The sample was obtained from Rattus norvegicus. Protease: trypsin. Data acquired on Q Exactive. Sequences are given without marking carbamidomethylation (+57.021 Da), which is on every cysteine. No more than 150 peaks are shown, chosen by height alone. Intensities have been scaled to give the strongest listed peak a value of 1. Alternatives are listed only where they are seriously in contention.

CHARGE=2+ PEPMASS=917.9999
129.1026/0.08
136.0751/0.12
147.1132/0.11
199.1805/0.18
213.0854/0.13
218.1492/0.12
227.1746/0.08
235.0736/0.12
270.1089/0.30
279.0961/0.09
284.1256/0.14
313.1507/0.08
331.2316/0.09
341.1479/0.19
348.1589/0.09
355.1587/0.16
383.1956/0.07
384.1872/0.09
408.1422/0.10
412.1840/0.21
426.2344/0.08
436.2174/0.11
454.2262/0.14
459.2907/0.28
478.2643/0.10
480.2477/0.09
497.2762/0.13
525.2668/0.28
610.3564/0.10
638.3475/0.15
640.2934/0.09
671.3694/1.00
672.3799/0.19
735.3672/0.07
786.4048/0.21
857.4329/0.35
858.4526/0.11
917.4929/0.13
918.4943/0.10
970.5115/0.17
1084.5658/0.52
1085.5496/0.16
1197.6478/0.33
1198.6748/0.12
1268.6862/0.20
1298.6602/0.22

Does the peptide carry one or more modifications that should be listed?
No reportable modification.

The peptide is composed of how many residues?
19 residues in total.

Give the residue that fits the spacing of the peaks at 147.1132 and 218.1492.
Gap of 71.0360 observed, consistent with residue mass 71.0371 for alanine (A).

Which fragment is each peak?
y1 = 147.11; y2 = 218.15; y3 = 331.23; y5 = 459.29; y7 = 671.37; y8 = 786.40; y9 = 857.43; y10 = 970.51; y11 = 1084.57; y12 = 1197.65; y13 = 1268.69; b2 = 227.17; b7 = 638.35; y1-H2O = 129.10; b5-H2O = 478.26; a2 = 199.18; a7 = 610.36; internal-PD = 213.09; internal-GPD = 270.11; internal-PDA = 284.13; internal-PDAA = 355.16; internal-PDGAL = 454.23; internal-PDGALA = 525.27

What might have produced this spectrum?
LLGPDAAINLADPDGALAK [99%]

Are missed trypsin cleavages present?
No.

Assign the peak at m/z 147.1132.
What appears at m/z 147.1132 is y1, namely the last residue (K), charge 1+.

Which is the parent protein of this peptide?
Dynactin subunit 2 (Dctn2, Q6AYH5), residues 157 to 175.